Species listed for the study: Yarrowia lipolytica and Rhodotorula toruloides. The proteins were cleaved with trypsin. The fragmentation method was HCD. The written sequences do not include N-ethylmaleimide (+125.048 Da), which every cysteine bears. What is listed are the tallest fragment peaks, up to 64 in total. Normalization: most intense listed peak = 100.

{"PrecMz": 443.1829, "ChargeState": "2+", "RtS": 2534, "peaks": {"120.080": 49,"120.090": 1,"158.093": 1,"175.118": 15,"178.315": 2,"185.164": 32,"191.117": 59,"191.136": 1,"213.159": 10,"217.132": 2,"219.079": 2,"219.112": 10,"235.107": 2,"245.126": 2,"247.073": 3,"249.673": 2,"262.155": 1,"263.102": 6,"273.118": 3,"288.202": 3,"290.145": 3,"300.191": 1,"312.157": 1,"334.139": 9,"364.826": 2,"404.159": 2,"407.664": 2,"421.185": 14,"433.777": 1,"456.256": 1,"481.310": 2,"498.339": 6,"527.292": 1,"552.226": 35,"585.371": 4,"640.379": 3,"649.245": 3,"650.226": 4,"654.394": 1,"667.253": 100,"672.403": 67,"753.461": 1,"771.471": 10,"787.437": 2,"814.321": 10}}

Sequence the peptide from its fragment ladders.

Neutral mass 884.351 Da (precursor m/z 443.1829, 2+).

Start at 19.018 (water plus a proton) and follow the y series from the C-terminus:
y1 175.118: +156.100 = R
y2 290.145: +115.027 = D
y3 421.185: +131.040 = M
y4 552.226: +131.041 = M
y5 667.253: +115.027 = D
y6 814.321: +147.068 = F
Mass difference, last y ion to MH+: 71.04 = A

b ladder, read from the N-terminal end, beginning with a proton (1.007):
b2 219.112: +218.105 = maybe A + F; order not shown
b3 334.139: +115.027 = D

AFDMMDR is the matched peptide, and its calculated mass is 884.352 Da.

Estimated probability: 99%
Ions assigned: 120.080 is Imm-F; 158.093 is y1-NH3+; 175.118 is y1+; 191.117 is a2+; 219.079 is DM-CO internal; 219.112 is b2+; 235.107 is FD-CO internal; 247.073 is DM internal; 263.102 is FD internal; 273.118 is y2-NH3+; 290.145 is y2+; 334.139 is b3+; 404.159 is y3-NH3+; 407.664 is y6++; 421.185 is y3+; 552.226 is y4+; 649.245 is y5-H2O+; 650.226 is y5-NH3+; 667.253 is y5+; 814.321 is y6+